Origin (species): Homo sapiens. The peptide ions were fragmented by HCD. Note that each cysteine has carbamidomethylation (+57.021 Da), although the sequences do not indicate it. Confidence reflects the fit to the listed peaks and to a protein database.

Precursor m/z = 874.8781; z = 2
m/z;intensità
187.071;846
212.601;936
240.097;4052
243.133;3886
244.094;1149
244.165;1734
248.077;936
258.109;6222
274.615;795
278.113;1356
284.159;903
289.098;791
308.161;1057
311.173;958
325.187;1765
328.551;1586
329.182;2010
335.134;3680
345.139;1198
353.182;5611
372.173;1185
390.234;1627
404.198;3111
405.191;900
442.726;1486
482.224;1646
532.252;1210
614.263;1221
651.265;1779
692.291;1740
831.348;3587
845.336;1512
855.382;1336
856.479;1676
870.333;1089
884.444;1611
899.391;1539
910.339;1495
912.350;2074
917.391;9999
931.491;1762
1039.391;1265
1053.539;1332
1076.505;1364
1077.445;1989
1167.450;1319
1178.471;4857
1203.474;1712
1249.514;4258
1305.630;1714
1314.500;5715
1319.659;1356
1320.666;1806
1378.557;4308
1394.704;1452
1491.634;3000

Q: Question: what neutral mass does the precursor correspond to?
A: Mass (neutral) 1747.742 Da, computed as (m/z − 1.00728) × 2.

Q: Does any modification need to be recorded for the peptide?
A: No, nothing to report.

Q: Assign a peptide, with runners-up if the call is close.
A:
- EQLEATCPQCHQTF | 0.99

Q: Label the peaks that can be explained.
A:
917.39 y7
258.11 b2
353.18 b3-H2O
1178.47 y9
1378.56 y11
1249.51 y10
240.10 b2-H2O
243.13 LE internal
1491.63 y12
1077.45 y8
651.27 PQCHQ internal
692.29 y5
482.22 b4-H2O
899.39 y7-H2O
532.25 y4
289.10 QC internal